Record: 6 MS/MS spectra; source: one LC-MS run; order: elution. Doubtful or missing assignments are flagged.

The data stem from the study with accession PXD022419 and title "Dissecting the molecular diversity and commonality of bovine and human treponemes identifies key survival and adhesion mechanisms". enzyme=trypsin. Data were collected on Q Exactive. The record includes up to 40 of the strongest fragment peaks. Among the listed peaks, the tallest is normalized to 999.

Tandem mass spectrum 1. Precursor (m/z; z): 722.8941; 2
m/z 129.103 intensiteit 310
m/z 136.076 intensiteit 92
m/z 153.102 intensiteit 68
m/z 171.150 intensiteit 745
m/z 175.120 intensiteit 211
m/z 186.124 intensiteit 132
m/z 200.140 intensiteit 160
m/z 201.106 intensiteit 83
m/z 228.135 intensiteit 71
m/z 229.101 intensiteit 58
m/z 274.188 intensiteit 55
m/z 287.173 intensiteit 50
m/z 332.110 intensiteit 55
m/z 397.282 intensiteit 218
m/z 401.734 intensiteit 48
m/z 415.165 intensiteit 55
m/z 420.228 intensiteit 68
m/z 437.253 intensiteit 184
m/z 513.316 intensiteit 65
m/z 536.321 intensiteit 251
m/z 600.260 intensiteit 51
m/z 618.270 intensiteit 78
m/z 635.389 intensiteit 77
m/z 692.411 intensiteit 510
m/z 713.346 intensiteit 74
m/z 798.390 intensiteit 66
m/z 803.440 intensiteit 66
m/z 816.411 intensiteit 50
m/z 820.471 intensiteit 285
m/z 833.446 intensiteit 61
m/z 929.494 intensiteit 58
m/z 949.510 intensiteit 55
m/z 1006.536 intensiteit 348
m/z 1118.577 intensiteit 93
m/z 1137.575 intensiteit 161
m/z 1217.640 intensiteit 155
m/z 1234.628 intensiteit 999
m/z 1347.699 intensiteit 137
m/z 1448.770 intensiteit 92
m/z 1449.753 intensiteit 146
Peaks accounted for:
y(1) +R	175.120
y(7)	833.446
y(10) +DAV	1118.577
y(11) +V	1217.640
b(2) +NI	228.135
y(7)-NH3	816.411
a(2)	200.140
Peptide candidates:
1. NIVDAVNSLSEKR [strong]
Bond coverage: 4 of 12
Likely co-fragmented peptide: VVDDTGKTLPMGEQGVVYVR (3+, m/z 721.71): y(2) 274.188, y(3) 437.253, y(4) 536.321, y(5) 635.389, y(6) 692.411, y(7) 820.471, b(9) 929.494, y(8) 949.510, y(9) 1006.536, y(10) 1137.575, y(11) 1234.628, y(12) 1347.699

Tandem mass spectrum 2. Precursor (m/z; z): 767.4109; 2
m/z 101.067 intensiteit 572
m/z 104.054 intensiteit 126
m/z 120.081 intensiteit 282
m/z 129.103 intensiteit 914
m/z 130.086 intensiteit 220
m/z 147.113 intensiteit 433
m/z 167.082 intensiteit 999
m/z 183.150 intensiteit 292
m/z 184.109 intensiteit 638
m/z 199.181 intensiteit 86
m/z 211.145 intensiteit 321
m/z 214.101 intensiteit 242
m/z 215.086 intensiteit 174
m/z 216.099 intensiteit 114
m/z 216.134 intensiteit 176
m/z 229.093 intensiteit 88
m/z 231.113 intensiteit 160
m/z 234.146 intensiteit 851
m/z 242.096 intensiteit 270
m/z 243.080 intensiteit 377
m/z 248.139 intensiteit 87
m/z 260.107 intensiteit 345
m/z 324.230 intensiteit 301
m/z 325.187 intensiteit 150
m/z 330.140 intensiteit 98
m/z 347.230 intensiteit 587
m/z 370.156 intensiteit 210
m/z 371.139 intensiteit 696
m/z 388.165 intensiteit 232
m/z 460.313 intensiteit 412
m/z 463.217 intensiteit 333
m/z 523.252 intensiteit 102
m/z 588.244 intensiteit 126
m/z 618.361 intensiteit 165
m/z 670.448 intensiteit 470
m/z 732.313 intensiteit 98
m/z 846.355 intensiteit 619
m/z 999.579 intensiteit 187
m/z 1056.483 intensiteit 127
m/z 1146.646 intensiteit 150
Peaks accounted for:
y(1) +K	147.113
y(2) +S	234.146
y(3) +L	347.230
y(4) +I	460.313
y(6) +PI	670.448
y(9) +TNN	999.579
y(10) +F	1146.646
b(2) +QM	260.107
b(3) +Q	388.165
y(1)-H2O	129.103
y(1)-NH3	130.086
y(2)-H2O	216.134
b(2)-H2O	242.096
b(2)-NH3	243.080
b(3)-H2O	370.156
b(3)-NH3	371.139
b(6)-H2O	732.313
b(7)-H2O	846.355
b(9)-H2O	1056.483
int PI-CO	183.150
int PI	211.145
int TN	216.099
int NN	229.093
int PII	324.230
int NPI	325.187
int TNN	330.140
M immonium	104.054
F immonium	120.081
Peptide candidates:
1. QMQFTNNPIILSK [very strong]
Bond coverage: 8 of 12
Protein match: Aminohydrolase SsnA (ssnA, A0A0B7GW06)

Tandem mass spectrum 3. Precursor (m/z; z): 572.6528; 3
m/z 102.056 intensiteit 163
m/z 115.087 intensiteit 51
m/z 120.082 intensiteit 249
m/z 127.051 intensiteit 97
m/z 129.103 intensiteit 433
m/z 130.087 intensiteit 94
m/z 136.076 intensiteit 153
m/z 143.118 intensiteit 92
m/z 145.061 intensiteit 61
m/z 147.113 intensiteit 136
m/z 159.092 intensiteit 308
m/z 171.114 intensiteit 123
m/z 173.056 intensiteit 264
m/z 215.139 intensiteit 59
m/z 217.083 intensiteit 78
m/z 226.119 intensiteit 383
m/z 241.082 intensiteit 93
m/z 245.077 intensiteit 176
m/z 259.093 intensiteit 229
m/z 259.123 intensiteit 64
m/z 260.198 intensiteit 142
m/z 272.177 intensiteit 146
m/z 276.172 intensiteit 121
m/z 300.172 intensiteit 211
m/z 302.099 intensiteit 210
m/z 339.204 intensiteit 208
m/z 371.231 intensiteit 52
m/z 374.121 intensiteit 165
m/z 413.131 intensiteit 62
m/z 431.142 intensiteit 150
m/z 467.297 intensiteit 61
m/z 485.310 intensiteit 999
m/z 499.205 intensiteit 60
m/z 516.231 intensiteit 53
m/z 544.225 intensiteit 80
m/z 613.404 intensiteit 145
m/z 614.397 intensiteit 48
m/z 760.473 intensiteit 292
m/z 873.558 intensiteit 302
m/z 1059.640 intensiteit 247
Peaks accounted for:
y(1) +K	147.113
y(2) +I	260.198
y(4) +PQ	485.310
y(5) +K	613.404
y(6) +F	760.473
y(7) +L	873.558
y(8) +W	1059.640
b(2) +IG	171.114
b(5) +DEE	544.225
y(1)-H2O	129.103
y(1)-NH3	130.087
y(3)-NH3	371.231
y(4)-H2O	467.297
a(2)	143.118
a(5)	516.231
int GD-CO	145.061
int GD	173.056
int DE-CO	217.083
int PQ	226.119
int EE-H2O	241.082
int DE	245.077
int EE	259.093
int LW-CO	272.177
int FK	276.172
int LW	300.172
int GDE	302.099
int PQI	339.204
int DEE	374.121
int GDEE	431.142
E immonium	102.056
F immonium	120.082
W immonium	159.092
Peptide candidates:
1. IGDEELWLFKPQIK [very strong]
Bond coverage: 9 of 13
Protein match: 4-alpha-glucanotransferase (FUT82_07830, A0A0B7GU09)

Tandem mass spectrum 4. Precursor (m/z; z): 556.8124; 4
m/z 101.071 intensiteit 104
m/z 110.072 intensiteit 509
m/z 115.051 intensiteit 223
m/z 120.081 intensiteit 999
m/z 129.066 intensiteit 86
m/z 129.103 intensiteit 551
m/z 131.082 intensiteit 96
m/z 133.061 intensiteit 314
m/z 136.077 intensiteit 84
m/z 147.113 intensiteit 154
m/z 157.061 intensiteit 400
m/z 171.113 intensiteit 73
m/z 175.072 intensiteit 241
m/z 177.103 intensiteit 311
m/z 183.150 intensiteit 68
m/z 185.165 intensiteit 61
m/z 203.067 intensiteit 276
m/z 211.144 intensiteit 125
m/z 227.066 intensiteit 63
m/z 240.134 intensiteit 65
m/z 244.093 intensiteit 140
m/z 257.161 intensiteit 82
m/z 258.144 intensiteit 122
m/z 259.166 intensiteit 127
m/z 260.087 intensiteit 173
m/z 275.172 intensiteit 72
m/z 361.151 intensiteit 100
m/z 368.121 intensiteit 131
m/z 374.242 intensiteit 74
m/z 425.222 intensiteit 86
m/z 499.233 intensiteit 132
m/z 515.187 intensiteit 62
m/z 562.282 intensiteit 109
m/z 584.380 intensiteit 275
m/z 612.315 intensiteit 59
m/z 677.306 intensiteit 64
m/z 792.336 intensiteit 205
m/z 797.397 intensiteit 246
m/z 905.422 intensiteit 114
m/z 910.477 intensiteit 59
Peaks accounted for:
y(1) +K	147.113
y(2) +Q	275.172
y(3) +V	374.242
y(5) +PL	584.380
b(2) +DQ	244.093
y(1)-H2O	129.103
y(2)-H2O	257.161
y(2)-NH3	258.144
b(2)-NH3	227.066
Q immonium	101.071
Peptide candidates:
1. DQGASDKIDQVLKEIPLVQK [strong]
Bond coverage: 5 of 19
Protein match: Oxaloacetate decarboxylase alpha chain (oadA, A0A0B7GW12)
Likely co-fragmented peptide: SDGFPTYHLANIIDDHFMK (4+, m/z 556.02): b(2) 203.067, b(3) 260.087, y(3) 425.222, y(4) 562.282, y(5) 677.306, y(6) 792.336, y(7) 905.422

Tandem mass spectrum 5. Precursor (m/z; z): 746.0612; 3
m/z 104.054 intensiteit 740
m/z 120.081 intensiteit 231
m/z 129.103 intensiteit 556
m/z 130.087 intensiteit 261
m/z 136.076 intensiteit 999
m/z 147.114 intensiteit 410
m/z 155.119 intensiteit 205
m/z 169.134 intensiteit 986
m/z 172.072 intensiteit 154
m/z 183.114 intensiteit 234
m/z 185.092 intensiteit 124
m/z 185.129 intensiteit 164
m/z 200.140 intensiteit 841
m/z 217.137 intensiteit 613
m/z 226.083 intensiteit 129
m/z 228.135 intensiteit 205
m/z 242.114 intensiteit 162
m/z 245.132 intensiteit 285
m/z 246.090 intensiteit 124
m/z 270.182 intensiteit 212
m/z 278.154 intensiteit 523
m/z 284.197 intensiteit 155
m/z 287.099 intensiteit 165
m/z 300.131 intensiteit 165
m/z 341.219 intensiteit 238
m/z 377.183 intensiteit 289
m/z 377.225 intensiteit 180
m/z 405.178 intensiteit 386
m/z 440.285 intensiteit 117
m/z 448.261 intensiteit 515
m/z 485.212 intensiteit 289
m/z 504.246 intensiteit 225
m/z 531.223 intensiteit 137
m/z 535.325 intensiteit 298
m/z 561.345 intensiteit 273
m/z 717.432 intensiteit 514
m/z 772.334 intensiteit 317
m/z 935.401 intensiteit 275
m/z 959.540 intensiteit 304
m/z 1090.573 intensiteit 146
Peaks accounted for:
y(1) +K	147.114
y(4) +PYK	535.325
b(2) +NI	228.135
b(3) +I	341.219
y(1)-H2O	129.103
y(1)-NH3	130.087
a(2)	200.140
int NQQN	485.212
F immonium	120.081
Y immonium	136.076
Peptide candidates:
1. NIISAIESEFNQQNIPYKK [weak]
Likely co-fragmented peptide: LMNGDPSGYVLMNQGVIAVMK (3+, m/z 746.38): b(2) 245.132, y(2) 278.154, y(3) 377.225, y(4) 448.261, b(5) 531.223, y(5) 561.345, y(7) 717.432, b(8) 772.334, y(9) 959.540, y(10) 1090.573

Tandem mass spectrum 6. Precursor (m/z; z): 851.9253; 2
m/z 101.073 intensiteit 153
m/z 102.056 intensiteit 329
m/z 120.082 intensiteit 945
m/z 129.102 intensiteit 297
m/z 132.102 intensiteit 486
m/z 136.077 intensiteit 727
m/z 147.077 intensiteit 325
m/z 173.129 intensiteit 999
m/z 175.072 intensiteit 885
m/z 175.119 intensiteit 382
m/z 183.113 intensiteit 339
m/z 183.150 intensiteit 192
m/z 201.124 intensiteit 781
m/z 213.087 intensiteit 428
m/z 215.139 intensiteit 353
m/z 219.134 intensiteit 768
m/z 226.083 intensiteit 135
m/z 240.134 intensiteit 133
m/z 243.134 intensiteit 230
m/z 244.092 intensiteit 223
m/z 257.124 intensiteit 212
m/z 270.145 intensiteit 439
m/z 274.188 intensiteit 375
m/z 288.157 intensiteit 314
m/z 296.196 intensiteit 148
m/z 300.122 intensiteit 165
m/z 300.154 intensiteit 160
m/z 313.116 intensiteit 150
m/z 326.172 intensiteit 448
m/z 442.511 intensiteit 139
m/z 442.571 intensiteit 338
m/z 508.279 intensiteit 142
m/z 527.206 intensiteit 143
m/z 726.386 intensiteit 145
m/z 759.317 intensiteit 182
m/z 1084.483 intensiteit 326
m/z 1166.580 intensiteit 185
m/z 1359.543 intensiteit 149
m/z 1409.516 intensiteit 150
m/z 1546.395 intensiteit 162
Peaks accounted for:
y(1) +L	132.102
y(2) +S	219.134
b(2) +IE	243.134
b(3) +G	300.154
b(7)	759.317
b(10) +PDL	1084.483
y(2)-H2O	201.124
y(3)-H2O	288.157
a(2)	215.139
int SPD	300.122
int PDL	326.172
E immonium	102.056
Peptide candidates:
1. IEGENESPDLISLSSL [strong]
Bond coverage: 6 of 15
Protein match: Chaperone protein DnaJ (dnaJ, A0A0B7GUY6)